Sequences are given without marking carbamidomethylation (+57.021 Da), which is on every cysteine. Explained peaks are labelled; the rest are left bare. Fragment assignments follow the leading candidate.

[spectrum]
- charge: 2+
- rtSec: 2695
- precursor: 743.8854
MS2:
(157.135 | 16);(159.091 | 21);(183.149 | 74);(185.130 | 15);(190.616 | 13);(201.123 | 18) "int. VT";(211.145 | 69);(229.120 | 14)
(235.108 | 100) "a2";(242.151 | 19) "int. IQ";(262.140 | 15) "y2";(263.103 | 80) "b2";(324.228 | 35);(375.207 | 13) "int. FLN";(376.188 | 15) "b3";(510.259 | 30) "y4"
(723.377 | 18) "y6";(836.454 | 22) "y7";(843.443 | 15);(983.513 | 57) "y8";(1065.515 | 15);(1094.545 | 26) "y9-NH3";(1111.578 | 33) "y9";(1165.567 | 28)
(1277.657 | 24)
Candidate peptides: {"DFIQFLNVTFDK": 0.99}
PTMs: none | Calculated monoisotopic mass: 1485.7504 Da | Cleavages seen: 7 of 11 | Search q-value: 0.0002 | Observed mass: 1485.756 Da | Order not fixed by the main ion series: D1-F2, N7-V8, T9-F10, D11-K12

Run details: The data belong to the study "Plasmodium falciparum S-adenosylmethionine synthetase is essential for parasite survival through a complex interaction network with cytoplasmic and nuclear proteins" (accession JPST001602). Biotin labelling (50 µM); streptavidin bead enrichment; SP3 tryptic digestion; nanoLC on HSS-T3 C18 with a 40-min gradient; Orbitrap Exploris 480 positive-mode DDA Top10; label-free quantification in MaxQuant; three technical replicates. Experimental condition: organism: Plasmodium falciparum; strain: NF54; extract: streptavidin pull-down of biotinylated proteins; method: nanoLC-MS/MS Orbitrap Exploris 480 DDA positive mode. The digesting enzyme was trypsin. Note that fragmentation was by HCD.